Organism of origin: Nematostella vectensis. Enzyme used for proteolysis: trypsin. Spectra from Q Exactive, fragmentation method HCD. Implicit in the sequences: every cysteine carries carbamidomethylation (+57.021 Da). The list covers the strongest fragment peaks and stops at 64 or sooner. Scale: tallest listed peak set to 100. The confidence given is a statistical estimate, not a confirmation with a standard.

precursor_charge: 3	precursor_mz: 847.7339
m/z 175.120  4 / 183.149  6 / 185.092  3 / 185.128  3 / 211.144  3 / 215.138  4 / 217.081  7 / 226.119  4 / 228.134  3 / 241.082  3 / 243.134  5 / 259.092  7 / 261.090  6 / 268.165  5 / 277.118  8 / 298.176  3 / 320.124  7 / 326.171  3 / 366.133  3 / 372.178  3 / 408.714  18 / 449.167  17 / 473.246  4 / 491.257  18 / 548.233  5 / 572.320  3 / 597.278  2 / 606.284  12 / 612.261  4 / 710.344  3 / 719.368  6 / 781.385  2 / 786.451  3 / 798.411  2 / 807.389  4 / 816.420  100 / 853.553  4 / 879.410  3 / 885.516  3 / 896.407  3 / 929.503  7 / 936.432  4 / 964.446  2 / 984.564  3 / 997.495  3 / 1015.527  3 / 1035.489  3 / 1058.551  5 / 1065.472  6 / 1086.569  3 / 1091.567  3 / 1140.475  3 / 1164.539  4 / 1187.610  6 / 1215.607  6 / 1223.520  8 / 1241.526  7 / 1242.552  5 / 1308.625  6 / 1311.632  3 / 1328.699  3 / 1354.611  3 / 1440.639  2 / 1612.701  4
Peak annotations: 175.120 y1, 183.149 int. IP-CO, 211.144 int. IP, 215.138 int. TI, 241.082 int. EE-H2O, 243.134 int. IE, 259.092 int. EE, 277.118 int. FE, 320.124 b2, 326.171 int. PLD, 372.178 int. IEE, 408.714 y8^2, 449.167 b3, 473.246 y5-H2O, 491.257 y5, 548.233 b4, 606.284 y6, 612.261 b10-H2O^2, 719.368 y7, 798.411 y8-H2O, 816.420 y8, 929.503 y9, 997.495 y18^2, 1058.551 y10, 1140.475 b9, 1223.520 b10-H2O, 1241.526 b10, 1354.611 b11, 1612.701 b13
Candidate sequences:
- (+43.01)-EFEVGEDKYTIEEIPLDSGATR | fairly confident, 90%
Molecular formula: C110H169N27O42
Monoisotopic mass: 2540.1918 Da
Precursor mass error: -4.7 ppm
Explained intensity: 68%
Precursor neutral mass: 2540.180 Da